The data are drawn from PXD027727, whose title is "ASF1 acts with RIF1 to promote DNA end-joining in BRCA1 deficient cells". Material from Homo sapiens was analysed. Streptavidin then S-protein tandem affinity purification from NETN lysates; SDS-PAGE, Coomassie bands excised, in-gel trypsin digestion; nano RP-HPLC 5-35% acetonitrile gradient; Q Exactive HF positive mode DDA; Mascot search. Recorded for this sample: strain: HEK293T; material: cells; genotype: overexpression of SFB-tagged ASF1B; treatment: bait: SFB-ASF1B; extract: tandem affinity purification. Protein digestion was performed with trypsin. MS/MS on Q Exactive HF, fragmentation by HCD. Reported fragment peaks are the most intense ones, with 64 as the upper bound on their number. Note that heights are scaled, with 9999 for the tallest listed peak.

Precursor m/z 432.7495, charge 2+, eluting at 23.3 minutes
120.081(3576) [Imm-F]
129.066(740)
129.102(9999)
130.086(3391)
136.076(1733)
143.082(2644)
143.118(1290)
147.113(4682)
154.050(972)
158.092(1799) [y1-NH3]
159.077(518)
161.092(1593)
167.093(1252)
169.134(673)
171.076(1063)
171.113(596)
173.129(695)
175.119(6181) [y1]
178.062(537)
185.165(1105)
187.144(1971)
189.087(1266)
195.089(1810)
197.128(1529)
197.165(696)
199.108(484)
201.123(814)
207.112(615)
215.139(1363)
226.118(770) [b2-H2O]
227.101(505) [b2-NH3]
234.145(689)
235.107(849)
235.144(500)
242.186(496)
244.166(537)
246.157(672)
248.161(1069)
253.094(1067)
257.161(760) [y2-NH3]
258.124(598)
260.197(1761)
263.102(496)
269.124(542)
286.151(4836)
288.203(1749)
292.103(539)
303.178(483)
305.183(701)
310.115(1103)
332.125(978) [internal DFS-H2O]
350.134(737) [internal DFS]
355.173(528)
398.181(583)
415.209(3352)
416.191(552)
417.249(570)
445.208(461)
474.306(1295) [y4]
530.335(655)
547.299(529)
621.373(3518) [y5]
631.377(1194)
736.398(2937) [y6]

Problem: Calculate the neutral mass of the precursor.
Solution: 863.484 Da, found by subtracting 1.00728 from the m/z and multiplying the difference by 2.

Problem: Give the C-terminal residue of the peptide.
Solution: R, arginine.

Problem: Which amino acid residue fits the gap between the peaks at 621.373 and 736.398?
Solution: The peaks are 115.025 apart, matching aspartate (D) with residue mass 115.027.

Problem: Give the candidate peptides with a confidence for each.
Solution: KDFSLVR
How sure: confident
Lower-ranked matches: none in contention

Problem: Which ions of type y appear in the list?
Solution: y1, y4, y5 and y6.